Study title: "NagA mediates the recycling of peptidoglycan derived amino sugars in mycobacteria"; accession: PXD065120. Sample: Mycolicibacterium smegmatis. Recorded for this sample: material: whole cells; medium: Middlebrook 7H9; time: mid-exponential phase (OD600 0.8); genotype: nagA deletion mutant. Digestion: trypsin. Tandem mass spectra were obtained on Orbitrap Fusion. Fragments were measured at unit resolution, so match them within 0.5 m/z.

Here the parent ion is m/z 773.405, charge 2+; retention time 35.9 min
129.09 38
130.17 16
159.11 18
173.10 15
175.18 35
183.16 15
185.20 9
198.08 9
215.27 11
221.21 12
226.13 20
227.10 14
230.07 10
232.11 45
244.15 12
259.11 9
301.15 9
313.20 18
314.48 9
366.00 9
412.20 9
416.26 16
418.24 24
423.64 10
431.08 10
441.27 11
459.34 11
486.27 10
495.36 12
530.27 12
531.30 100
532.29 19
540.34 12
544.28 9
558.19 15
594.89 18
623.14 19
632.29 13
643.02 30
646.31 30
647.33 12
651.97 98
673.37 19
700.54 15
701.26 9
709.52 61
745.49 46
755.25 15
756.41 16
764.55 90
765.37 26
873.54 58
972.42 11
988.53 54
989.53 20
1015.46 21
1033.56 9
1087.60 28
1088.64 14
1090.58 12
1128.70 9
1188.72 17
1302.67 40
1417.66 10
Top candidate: KDGGTVDKVDIWGR (99%)
Calculated mass: 1544.7947 Da; Share of listed intensity explained: 70%; Backbone bonds with an ion: 13 of 13; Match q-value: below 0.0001; Neutral mass: 1544.795 Da
Ion assignments:
159.11	Imm-W
175.18	y1
226.13	b2-H2O
232.11	y2
244.15	b2
301.15	b3
418.24	y3
441.27	b5-H2O
459.34	b5
530.27	a6
531.30	y4
532.29	y4 iso1
540.34	b6-H2O
544.28	y9(2+)
558.19	b6
594.89	y10(2+)
646.31	y5
647.33	y5 iso1
651.97	y12(2+)
673.37	b7
709.52	y13(2+)
745.49	y6
764.55	p-H2O(2+)
873.54	y7
988.53	y8
989.53	y8 iso1
1015.46	b10
1087.60	y9
1088.64	y9 iso1
1128.70	b11
1188.72	y10
1302.67	y12
1417.66	y13